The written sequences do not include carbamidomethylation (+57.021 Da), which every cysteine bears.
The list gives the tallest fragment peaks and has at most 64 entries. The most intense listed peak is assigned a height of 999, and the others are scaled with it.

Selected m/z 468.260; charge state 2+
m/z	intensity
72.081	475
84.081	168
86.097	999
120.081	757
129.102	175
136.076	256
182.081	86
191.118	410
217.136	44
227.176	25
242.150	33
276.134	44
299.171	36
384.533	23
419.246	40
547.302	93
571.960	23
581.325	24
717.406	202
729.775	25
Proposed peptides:
  AFGIQMLR - 0.98
Modified residues: none; Formula: C42H70N12O10S; Calculated mass: 934.5059 Da; Explained intensity: 66%; Backbone bonds with an ion: 4 of 7; Taxon: Caenorhabditis elegans; Neutral mass: 934.505 Da
Peak annotations: 86.097: Imm-L/I, 120.081: Imm-F, 191.118: a2, 242.150: int(IQ), 276.134: b3, 299.171: int(GIQ), 419.246: y3, 547.302: y4, 717.406: y6

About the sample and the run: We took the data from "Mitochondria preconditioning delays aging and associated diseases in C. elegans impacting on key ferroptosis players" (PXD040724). Sample organism: Caenorhabditis elegans. The sample: material: whole worms; extract: tryptic digest of worm lysate. Enzyme: trypsin. Data were collected on Q Exactive.